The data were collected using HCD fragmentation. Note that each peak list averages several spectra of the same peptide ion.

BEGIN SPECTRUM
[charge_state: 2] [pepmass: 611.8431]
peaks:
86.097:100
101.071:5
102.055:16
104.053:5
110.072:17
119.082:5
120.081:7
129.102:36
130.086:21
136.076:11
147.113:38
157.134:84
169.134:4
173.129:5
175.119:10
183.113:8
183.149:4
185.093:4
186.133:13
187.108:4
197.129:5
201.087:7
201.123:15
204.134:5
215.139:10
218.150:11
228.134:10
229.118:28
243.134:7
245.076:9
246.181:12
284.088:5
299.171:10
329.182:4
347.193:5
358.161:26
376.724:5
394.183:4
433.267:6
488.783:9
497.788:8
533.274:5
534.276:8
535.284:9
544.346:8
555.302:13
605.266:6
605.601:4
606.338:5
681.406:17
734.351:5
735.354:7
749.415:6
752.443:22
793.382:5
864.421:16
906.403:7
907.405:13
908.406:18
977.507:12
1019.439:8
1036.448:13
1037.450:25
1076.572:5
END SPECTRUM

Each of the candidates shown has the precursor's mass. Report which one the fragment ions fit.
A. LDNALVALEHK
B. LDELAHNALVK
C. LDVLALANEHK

LDELAHNALVK, listed as B. Looking at matched b and y ions, we get 6 for A, 15 for B and 5 for C.

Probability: 0.99
Annotation:
imm(L/I) 86.097
y1 147.113
y1-H2O 129.102
b2 229.118
b3 358.161
y7 752.443
y1-NH3 130.086
imm(H) 110.072
y6 681.406
imm(E) 102.055
b8 864.421
a2 201.123
y10++ 555.302
y2 246.181
b9 977.507
internal EL-CO 215.139
internal NAL 299.171
y9-H2O++ 488.783
internal DE 245.076
y5 544.346
y9++ 497.788
internal EL 243.134
y8++ 433.267
b7 793.382
b10 1076.572
y7++ 376.724
internal AHNA 394.183